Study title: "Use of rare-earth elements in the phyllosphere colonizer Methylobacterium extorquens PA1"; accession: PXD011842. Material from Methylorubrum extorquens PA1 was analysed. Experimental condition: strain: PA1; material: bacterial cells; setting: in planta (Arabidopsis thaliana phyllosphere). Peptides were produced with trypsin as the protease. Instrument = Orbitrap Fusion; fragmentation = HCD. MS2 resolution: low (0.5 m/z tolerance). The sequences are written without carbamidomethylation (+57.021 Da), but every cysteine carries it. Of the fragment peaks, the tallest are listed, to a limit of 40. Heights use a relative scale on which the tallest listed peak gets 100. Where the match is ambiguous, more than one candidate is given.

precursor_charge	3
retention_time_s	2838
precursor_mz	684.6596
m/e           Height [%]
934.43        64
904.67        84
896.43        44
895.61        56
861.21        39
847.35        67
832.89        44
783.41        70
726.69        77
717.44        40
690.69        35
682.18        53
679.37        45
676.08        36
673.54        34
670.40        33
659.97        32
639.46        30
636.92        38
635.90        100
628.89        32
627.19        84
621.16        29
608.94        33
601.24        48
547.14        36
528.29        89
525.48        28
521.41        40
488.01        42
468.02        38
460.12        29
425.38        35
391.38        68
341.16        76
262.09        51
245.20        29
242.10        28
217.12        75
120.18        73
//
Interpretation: FPSGVIAQCGTSYGVHESR - 99%
PTMs: only the fixed ones; Molecular formula: C88H134N26O29S; Precursor error: +1.9 ppm; Matched intensity: 57%; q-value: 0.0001; Protein: Gfo/Idh/MocA family oxidoreductase (KEC54_17925, A0AAX3WCU9); Precursor neutral mass: 2050.957 Da
Fragment matches: 120.18 immonium F, 217.12 a(2), 245.20 b(2), 262.09 y(2), 391.38 y(3), 460.12 a(5), 488.01 b(5), 528.29 y(4), 547.14 y(10)++, 601.24 b(6), 627.19 y(5), 635.90 y(18)+++, 690.69 y(12)++, 726.69 y(13)++, 832.89 y(15)++, 847.35 y(7), 861.21 y(16)++, 904.67 y(17)++, 934.43 y(8)